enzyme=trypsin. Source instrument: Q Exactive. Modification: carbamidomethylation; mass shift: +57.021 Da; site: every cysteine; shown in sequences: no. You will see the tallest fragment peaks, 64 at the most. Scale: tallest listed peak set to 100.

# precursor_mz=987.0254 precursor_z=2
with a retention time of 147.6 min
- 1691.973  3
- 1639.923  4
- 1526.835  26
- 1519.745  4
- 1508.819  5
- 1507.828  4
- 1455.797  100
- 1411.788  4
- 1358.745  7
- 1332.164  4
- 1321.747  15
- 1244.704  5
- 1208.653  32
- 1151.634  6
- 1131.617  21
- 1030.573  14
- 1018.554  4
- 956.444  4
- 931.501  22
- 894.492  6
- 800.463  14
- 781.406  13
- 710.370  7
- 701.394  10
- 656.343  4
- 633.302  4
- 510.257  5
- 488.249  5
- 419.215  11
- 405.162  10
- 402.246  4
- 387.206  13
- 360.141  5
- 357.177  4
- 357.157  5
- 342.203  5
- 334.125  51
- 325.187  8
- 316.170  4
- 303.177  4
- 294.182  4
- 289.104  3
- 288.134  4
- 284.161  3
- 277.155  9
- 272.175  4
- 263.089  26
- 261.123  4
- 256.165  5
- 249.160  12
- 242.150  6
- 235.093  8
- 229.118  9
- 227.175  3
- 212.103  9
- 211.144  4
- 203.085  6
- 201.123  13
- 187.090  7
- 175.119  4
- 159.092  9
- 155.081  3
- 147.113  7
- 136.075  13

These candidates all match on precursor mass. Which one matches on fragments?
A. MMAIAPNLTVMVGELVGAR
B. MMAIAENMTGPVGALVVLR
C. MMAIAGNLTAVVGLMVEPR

A (MMAIAPNLTVMVGELVGAR).

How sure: 0.99
What each peak is: 175.119: y1, 303.177: y3, 402.246: y4, 701.394: y7, 800.463: y8, 931.501: y9, 1030.573: y10, 1131.617: y11, 1244.704: y12, 1358.745: y13, 1455.797: y14, 1526.835: y15, 1639.923: y16, 263.089: b2, 334.125: b3, 1508.819: y15-H2O, 235.093: a2, 201.123: internal TV, 203.085: internal MA, 212.103: internal PN, 256.165: internal AIA, 316.170: internal MAI, 325.187: internal PNL, 342.203: internal ELV, 387.206: internal MAIA, 656.343: internal PNLTVM